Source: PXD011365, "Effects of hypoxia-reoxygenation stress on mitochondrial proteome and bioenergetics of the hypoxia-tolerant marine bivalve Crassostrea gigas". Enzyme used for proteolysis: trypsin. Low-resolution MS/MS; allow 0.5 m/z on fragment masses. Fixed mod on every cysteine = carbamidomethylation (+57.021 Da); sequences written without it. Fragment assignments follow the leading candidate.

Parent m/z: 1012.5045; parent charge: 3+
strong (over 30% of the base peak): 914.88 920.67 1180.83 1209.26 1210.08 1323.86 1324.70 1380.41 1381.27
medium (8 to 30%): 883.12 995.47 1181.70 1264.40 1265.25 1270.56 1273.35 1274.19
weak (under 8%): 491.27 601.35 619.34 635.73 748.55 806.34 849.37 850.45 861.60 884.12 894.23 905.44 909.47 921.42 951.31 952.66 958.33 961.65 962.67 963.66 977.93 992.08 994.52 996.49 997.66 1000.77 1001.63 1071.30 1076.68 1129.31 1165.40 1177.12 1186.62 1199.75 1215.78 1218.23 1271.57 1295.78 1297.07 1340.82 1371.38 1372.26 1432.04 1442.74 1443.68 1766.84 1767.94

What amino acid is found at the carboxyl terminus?
Lysine [K].

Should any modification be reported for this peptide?
No, none to report.

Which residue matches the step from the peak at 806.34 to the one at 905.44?
The match is valine (V): gap 99.10, residue mass 99.07.

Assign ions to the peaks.
- y_6+, 806.34
- y_7+, 905.44
- y_13++, 861.60
- y_15++, 961.65
- y_19++, 1180.83
- y_20++, 1209.26
- y_22++, 1323.86
- y_22+++, 883.12
- y_23++, 1380.41
- y_23+++, 920.67
- b_5+, 619.34
- b_11+, 1215.78
- b_17++, 1000.77
- b_5-H2O+, 601.35
- b_21-H2O++ or y_21-H2O++, 1264.40
- y_21++ or b_21++, 1273.35

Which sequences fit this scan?
YILTQGPLEVTVSHFWQMVWEQESK, probability 99%

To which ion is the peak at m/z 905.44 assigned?
Peak at m/z 905.44, assigned y_7+: the last 7 residues (VWEQESK), charge 1+.